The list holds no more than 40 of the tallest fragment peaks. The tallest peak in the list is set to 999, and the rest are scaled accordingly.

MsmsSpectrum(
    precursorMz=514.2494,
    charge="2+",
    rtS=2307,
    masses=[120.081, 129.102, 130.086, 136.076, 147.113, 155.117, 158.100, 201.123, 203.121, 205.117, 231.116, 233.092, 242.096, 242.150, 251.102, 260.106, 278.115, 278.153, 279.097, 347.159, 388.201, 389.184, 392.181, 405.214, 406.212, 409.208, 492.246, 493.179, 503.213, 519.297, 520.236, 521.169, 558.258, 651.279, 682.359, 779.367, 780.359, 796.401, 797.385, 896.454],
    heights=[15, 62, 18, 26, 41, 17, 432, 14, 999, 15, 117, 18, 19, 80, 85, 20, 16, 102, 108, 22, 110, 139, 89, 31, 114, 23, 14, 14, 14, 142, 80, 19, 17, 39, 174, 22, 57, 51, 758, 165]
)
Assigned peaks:
y1 +K	147.113
y2 +M	278.153
y3 +Q	406.212
y4 +I	519.297
y5 +Y	682.359
y6 +N(+0.98)	797.385
y7 +V	896.454
b2 +MV	231.116
y1-H2O	129.102
y1-NH3	130.086
y3-H2O	388.201
y3-NH3	389.184
y6-NH3	780.359
a2	203.121
internal-IQ	242.150
internal-N(+0.98)Y-CO	251.102
internal-QM	260.106
internal-N(+0.98)Y	279.097
internal-N(+0.98)YI	392.181
internal-YIQ	405.214
internal-N(+0.98)YIQ	520.236
immonium Y	136.076
Sequence: MVN(+0.98)YIQMK
How sure: 99%
PTMs: deamidation on N3
Theoretical neutral mass: 1026.4878 Da
Bond coverage: 7 of 7
Source protein: Twinfilin-2 (TWF2, Q6IBS0)
Residues whose order the peaks leave open: none

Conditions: The specimen is from Homo sapiens. Digest: trypsin. Fragment ions were generated by HCD.